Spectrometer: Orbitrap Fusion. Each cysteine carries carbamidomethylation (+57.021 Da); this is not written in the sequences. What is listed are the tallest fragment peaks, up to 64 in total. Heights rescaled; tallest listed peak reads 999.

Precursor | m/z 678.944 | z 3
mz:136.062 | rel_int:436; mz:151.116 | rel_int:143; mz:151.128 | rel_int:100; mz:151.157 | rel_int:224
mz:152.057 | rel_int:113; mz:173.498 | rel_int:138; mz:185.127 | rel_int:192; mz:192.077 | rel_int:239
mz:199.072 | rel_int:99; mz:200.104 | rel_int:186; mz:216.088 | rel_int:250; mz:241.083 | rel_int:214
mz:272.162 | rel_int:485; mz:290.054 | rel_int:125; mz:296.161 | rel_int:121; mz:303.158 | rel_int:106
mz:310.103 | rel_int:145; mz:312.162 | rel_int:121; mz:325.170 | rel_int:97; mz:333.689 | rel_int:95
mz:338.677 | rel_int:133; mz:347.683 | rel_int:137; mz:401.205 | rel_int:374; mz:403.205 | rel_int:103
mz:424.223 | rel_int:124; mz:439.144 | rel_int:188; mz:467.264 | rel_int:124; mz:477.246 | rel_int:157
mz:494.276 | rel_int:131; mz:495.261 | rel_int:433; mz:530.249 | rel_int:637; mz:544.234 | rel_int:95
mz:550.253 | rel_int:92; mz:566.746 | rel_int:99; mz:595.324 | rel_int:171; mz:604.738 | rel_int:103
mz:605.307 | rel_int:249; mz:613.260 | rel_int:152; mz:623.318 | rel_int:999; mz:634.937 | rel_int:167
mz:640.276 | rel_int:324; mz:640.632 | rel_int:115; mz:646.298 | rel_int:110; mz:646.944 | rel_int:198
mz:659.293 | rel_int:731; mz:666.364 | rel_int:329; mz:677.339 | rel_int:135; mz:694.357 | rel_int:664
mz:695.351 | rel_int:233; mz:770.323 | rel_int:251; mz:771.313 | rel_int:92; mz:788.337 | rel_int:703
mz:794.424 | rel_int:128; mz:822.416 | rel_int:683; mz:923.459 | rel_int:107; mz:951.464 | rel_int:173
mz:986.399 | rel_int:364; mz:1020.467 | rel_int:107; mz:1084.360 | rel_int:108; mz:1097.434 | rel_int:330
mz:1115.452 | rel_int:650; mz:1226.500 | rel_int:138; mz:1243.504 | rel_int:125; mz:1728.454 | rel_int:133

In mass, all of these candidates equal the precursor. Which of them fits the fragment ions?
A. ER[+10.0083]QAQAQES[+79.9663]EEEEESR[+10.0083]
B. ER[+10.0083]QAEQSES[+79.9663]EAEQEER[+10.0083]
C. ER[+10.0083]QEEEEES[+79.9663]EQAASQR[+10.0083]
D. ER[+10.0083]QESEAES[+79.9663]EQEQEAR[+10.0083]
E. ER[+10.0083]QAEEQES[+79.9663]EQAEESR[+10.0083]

A - ER[+10.0083]QAQAQES[+79.9663]EEEEESR[+10.0083]. Matches among the b and y ions: 15 for A, 4 for B, 3 for C, 4 for D and 7 for E.

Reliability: 99%
Assigned peaks:
m/z 185.127: y1
m/z 200.104: int. QA
m/z 272.162: y2
m/z 296.161: b2
m/z 303.158: b5-H2O 2+
m/z 312.162: b5 2+
m/z 338.677: b6-H2O 2+
m/z 347.683: b6 2+
m/z 401.205: y3
m/z 424.223: b3
m/z 467.264: a4
m/z 477.246: b4-H2O
m/z 494.276: int. R[+10.0083]QAQ
m/z 495.261: b4
m/z 530.249: y4
m/z 595.324: a5
m/z 605.307: b5-H2O
m/z 623.318: b5
m/z 646.298: precursor-H3PO4 3+
m/z 659.293: y5
m/z 666.364: a6
m/z 677.339: b6-NH3
m/z 694.357: b6
m/z 695.351: b6 isotope
m/z 770.323: y6-H2O
m/z 771.313: y6-NH3
m/z 788.337: y6
m/z 794.424: a7
m/z 822.416: b7
m/z 923.459: a8
m/z 951.464: b8
m/z 986.399: y8-H3PO4
m/z 1115.452: y9-H3PO4
m/z 1243.504: y10-H3PO4